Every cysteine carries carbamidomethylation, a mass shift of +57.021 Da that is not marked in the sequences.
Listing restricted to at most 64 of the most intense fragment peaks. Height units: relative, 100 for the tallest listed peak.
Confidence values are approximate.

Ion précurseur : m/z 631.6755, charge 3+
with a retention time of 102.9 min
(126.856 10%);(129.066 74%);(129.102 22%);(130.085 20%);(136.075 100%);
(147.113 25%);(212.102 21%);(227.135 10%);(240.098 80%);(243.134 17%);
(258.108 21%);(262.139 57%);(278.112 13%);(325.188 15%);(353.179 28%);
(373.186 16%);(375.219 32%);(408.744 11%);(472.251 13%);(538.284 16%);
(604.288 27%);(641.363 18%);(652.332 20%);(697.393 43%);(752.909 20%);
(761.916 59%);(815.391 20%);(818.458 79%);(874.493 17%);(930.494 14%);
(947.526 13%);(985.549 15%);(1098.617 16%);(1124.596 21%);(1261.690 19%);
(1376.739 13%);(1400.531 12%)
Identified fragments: 147.113 = y1 +K; 262.139 = y2 +D; 375.219 = y3 +L; 538.284 = y4 +Y; 652.332 = y5 +N; 815.391 = y6 +Y; 1124.596 = y9 +PVL; 697.393 = y11^2 +LR; 761.916 = y12^2 +E; 818.458 = y13^2 +L; 258.108 = b2 +EQ; 129.102 = y1-18; 130.085 = y1-17; 752.909 = y12-18^2; 240.098 = b2-18; 353.179 = b3-18; 947.526 = b8-18; 243.134 = internal LE; 278.112 = internal YN; 136.075 = immonium Y
Possible identities: {"EQLELRPVLYNYLDK": "99%"}
Theoretical neutral mass: 1892.0044 Da | Bonds covered: 10 of 14 | Neutral mass: 1892.005 Da | Termini: one end was not made by the enzyme | Order not fixed by the main ion series: E1-Q2, L5-R6, P7-L9

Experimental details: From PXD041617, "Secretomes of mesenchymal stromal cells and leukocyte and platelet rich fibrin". Sampled organism(s): Homo sapiens. Proteolysis: trypsin. Acquired on LTQ Orbitrap Elite with HCD.